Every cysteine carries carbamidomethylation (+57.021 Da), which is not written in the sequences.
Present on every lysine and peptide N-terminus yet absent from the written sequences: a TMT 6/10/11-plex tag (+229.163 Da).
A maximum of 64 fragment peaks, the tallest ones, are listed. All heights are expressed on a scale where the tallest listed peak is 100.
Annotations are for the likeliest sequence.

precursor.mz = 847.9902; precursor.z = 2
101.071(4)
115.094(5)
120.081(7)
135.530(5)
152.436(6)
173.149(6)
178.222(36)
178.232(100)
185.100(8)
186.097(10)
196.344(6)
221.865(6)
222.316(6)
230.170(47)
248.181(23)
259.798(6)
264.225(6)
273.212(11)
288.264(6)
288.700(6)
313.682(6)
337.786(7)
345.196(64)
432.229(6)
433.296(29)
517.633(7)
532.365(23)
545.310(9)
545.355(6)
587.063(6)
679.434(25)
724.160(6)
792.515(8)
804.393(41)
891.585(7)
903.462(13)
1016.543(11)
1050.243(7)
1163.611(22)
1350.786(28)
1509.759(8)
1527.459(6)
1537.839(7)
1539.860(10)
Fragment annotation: 120.081 -> immonium F, 230.170 -> whole tag, 345.196 -> b1, 432.229 -> b2, 433.296 -> y2, 532.365 -> y3, 545.310 -> b3, 679.434 -> y4, 792.515 -> y5, 804.393 -> b6, 891.585 -> y6, 903.462 -> b7, 1016.543 -> b8, 1163.611 -> b9, 1350.786 -> y11
First choice: N(deam)SLGSDVLFVGK
Reliability: near certain, 99%
Elemental formula: C71[13C]8H129N15[15N]2O23; Calculated mass: 1693.9656 Da; Explained intensity: 51%; Backbone bonds with an ion: 8 of 11; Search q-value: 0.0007; Residues the ladder does not order: G4-D6, G11-K12

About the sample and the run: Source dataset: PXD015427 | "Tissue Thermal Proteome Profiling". Sample organism: Rattus norvegicus. Proteins were proteolysed with trypsin. Instrument used: Q Exactive. Fragmentation used: HCD.